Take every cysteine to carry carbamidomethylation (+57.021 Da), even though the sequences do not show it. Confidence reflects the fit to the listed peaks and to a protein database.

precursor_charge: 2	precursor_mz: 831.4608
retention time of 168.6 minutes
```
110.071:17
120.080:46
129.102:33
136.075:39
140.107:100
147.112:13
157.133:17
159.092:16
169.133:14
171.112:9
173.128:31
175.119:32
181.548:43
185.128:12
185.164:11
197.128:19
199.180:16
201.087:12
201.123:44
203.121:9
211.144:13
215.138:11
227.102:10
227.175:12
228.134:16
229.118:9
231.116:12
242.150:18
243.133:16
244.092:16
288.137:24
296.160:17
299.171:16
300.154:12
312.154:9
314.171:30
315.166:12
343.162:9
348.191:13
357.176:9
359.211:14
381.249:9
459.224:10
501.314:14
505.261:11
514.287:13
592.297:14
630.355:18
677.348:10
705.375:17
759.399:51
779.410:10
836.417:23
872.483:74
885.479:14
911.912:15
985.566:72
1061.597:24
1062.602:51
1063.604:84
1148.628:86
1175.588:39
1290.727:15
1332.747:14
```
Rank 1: SLEK(prop)YIIEELNVR (prob. 90%)
Mods: propionylation on K4 | Mass error: +2.1 ppm | Bond coverage: 9 of 12 | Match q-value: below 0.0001 | Protein's organism: Homo sapiens | Observed mass: 1660.907 Da
Fragment matches: 175.119 y1, 501.314 y4, 630.355 y5, 759.399 y6, 872.483 y7, 985.566 y8, 1148.628 y9, 1332.747 y10, 201.123 b2, 514.287 b4, 677.348 b5, 312.154 b3-H2O, 173.128 a2, 357.176 int(ELN), 136.075 imm Y

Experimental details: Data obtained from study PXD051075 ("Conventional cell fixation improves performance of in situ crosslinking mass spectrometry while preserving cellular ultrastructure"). Species listed for the study: Escherichia coli and Homo sapiens. Protease for the digest: trypsin. The fragmentation method was HCD, and the measurements were made on Orbitrap Eclipse.